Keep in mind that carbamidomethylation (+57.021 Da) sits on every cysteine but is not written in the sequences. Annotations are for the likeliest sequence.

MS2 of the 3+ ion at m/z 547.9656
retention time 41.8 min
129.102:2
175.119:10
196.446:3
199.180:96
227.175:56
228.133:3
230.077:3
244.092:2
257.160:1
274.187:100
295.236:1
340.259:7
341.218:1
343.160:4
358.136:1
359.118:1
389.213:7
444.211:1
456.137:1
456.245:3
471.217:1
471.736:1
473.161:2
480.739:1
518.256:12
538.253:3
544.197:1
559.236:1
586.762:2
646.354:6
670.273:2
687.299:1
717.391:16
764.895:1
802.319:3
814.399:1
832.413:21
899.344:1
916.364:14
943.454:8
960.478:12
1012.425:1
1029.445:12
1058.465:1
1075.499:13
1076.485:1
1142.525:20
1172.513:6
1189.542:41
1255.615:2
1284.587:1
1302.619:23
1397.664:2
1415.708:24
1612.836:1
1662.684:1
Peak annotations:
y2 274.187
a2 199.180
b2 227.175
y10 1189.542
y12 1415.708
y11 1302.619
y7 832.413
y6 717.391
y9 1075.499
y4 518.256
y8 960.478
y1 175.119
y8-NH3 943.454
b3 340.259
y3 389.213
y5 646.354
y10-NH3 1172.513
internal LND 343.160
internal ND 230.077
internal LN 228.133
y9++ 538.253
internal LLND 456.245
y10-NH3++ 586.762
internal NDQD 473.161
internal DQ 244.092
y8++ 480.739
y2-NH3 257.160
internal NDQ 358.136
y7-H2O 814.399
internal DQD 359.118
internal DAKE 444.211
internal LLN 341.218
y8-H2O++ 471.736
internal LNDQ 471.217
y13++ 764.895
y9-NH3 1058.465
Top candidate: LLLLNDQDAKEDVR
Assignment confidence: firm, 99%
Mods: none
Monoisotopic mass: 1640.8733 Da
Intensity explained: 87%
Cleavages seen: 13 of 13
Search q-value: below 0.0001
Species: Sordaria macrospora
Observed mass: 1640.875 Da
Order taken from the database: none

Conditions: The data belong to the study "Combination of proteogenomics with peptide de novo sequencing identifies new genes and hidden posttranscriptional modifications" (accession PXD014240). organism=Sordaria macrospora. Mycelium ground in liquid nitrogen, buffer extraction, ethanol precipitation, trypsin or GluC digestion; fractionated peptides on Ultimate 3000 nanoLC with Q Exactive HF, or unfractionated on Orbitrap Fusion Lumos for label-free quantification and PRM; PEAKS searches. Sample conditions: strain: R19027 (wild type); genotype: wild type; genome: PRJNA391581; material: mycelium; time: 7 days; medium: BMM liquid medium; method: trypsin digestion, pH 8. The protease here was trypsin.